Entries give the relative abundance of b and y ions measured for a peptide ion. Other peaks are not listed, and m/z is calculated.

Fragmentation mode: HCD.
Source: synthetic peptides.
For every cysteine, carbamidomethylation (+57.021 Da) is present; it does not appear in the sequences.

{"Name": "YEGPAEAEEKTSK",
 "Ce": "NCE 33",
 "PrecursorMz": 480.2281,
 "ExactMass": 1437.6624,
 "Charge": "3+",
 "peak_list": [[992.490,155,"y9"],[921.452,205,"y8"],[792.410,381,"y7"],[721.373,213,"y6"],[638.307,256,"y12++"],[592.330,185,"y5"],[573.786,999,"y11++"],[545.275,379,"y10++"],[496.748,115,"y9++"],[463.287,72,"y4"],[461.230,70,"y8++"],[396.709,83,"y7++"],[350.135,52,"b3"],[335.193,70,"y3"],[293.113,244,"b2"],[234.145,95,"y2"],[147.113,194,"y1"]]}

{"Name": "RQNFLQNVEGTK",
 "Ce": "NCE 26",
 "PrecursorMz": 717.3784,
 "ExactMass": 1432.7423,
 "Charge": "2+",
 "peak_list": [[1287.644,370,"b11"],[1277.648,84,"y11"],[1186.596,242,"b10"],[1129.575,981,"b9"],[1000.532,560,"b8"],[901.464,340,"b7"],[888.479,80,"y8"],[787.421,432,"b6"],[775.394,158,"y7"],[659.362,313,"b5"],[647.336,205,"y6"],[644.326,112,"b11++"],[593.802,32,"b10++"],[565.291,82,"b9++"],[546.278,134,"b4"],[533.293,157,"y5"],[500.770,200,"b8++"],[451.236,183,"b7++"],[434.225,544,"y4"],[399.210,76,"b3"],[394.214,29,"b6++"],[305.182,999,"y3"],[285.167,24,"b2"],[248.160,278,"y2"],[147.113,308,"y1"]]}

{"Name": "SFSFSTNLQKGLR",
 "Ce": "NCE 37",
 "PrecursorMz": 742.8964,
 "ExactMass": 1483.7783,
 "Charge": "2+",
 "peak_list": [[1250.685,533,"y11"],[1163.653,294,"y10"],[1016.585,959,"y9"],[929.553,507,"y8"],[828.505,400,"y7"],[714.462,252,"y6"],[699.380,15,"y12++"],[625.846,77,"y11++"],[601.378,337,"y5"],[582.330,60,"y10++"],[556.240,12,"b5"],[508.796,116,"y9++"],[473.319,254,"y4"],[465.280,69,"y8++"],[414.756,42,"y7++"],[357.735,16,"y6++"],[345.224,289,"y3"],[322.140,400,"b3"],[288.203,54,"y2"],[235.108,999,"b2"],[175.119,289,"y1"]]}

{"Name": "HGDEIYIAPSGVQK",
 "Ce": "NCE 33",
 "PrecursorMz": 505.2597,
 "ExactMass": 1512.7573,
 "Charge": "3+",
 "peak_list": [[962.531,20,"y9"],[899.426,36,"b8"],[828.389,202,"b7"],[799.467,125,"y8"],[715.305,999,"b6"],[686.383,408,"y7"],[660.346,24,"y12++"],[620.304,15,"b12++"],[615.346,962,"y6"],[552.241,728,"b5"],[518.293,202,"y5"],[439.157,213,"b4"],[431.261,80,"y4"],[374.240,33,"y3"],[358.156,51,"b6++"],[343.695,32,"y7++"],[310.115,62,"b3"],[308.177,338,"y6++"],[275.171,126,"y2"],[195.088,49,"b2"],[147.113,304,"y1"]]}

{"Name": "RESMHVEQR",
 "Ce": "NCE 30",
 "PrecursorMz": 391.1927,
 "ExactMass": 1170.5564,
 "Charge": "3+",
 "peak_list": [[668.347,149,"y5"],[641.282,360,"b5"],[531.289,934,"y4"],[504.223,999,"b4"],[432.220,592,"y3"],[373.183,288,"b3"],[334.677,155,"y5++"],[321.145,348,"b5++"],[303.178,438,"y2"],[286.151,98,"b2"],[175.119,230,"y1"]]}

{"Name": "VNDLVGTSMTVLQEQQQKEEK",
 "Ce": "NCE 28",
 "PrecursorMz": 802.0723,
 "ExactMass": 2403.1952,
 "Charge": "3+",
 "peak_list": [[1705.843,6,"y14"],[1618.811,5,"y13"],[1487.770,22,"y12"],[1386.722,30,"y11"],[1287.654,82,"y10"],[1174.570,66,"y9"],[1153.071,58,"y20++"],[1096.049,198,"y19++"],[1046.511,53,"y8"],[1038.536,108,"y18++"],[1018.487,6,"b10"],[981.994,538,"y17++"],[932.459,999,"y16++"],[917.469,39,"y7"],[903.949,104,"y15++"],[853.425,120,"y14++"],[809.909,38,"y13++"],[789.410,32,"y6"],[744.389,45,"y12++"],[699.367,5,"b7"],[693.865,18,"y11++"],[661.352,25,"y5"],[644.331,28,"y10++"],[598.320,10,"b6"],[587.789,7,"y9++"],[541.298,64,"b5"],[533.293,45,"y4"],[442.230,324,"b4"],[405.198,39,"y3"],[329.146,710,"b3"],[276.155,49,"y2"],[214.119,191,"b2"],[147.113,28,"y1"]]}

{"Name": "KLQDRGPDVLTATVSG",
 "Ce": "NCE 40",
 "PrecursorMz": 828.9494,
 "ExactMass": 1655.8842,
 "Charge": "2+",
 "peak_list": [[1294.711,40,"b12"],[1223.674,30,"b11"],[1122.627,126,"b10"],[1009.543,279,"b9"],[910.474,881,"b8"],[698.394,51,"b6"],[698.383,51,"b13++"],[647.859,70,"b12++"],[641.373,96,"b5"],[612.341,92,"b11++"],[561.817,221,"b10++"],[505.275,440,"b9++"],[485.272,52,"b4"],[455.741,999,"b8++"],[370.245,37,"b3"],[262.140,33,"y3"],[242.186,69,"b2"],[163.071,217,"y2"]]}